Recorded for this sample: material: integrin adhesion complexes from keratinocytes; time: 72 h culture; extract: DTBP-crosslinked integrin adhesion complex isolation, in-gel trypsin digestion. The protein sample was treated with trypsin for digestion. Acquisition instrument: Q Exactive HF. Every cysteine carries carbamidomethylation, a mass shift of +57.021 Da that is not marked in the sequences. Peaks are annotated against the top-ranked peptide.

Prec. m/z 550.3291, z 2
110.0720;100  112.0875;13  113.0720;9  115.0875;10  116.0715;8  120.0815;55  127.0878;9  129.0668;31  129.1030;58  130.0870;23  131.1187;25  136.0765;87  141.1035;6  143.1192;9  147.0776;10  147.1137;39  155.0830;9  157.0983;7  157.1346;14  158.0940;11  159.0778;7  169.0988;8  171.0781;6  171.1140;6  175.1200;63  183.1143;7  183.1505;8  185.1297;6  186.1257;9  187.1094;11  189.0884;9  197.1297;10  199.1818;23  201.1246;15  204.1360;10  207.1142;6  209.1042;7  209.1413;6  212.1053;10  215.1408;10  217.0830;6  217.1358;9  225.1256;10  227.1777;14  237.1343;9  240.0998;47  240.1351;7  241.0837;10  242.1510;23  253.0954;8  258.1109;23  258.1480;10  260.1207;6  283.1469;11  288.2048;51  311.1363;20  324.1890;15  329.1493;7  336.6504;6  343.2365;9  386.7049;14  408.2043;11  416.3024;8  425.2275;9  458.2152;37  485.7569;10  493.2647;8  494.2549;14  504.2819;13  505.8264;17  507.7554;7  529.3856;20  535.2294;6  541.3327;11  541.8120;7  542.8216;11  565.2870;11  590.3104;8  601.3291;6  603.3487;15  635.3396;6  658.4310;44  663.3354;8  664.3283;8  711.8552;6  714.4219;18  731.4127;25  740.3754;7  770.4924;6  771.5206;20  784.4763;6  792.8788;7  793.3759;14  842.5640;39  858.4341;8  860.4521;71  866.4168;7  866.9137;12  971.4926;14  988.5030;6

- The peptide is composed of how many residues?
  Residues: 9.

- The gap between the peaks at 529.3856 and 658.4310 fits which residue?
  The gap is 129.0454, which matches glutamate (E), residue mass 129.0426.

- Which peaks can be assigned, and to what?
  147.1137 is y(1) +K; 416.3024 is y(3) +LR; 529.3856 is y(4) +L; 658.4310 is y(5) +E; 771.5206 is y(6) +I; 842.5640 is y(7) +A; 258.1109 is b(2) +EQ; 329.1493 is b(3) +A; 129.1030 is y(1)-18; 130.0870 is y(1)-17; 240.0998 is b(2)-18; 241.0837 is b(2)-17; 311.1363 is b(3)-18; 541.3327 is precursor-18^2; 541.8120 is precursor-17^2; 112.0875 is imm. R-17

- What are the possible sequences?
  EQAIELLRK [99%]

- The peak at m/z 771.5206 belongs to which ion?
  m/z: 771.5206 | Ion: y(6) | Description: the last 6 residues (IELLRK), charge 1+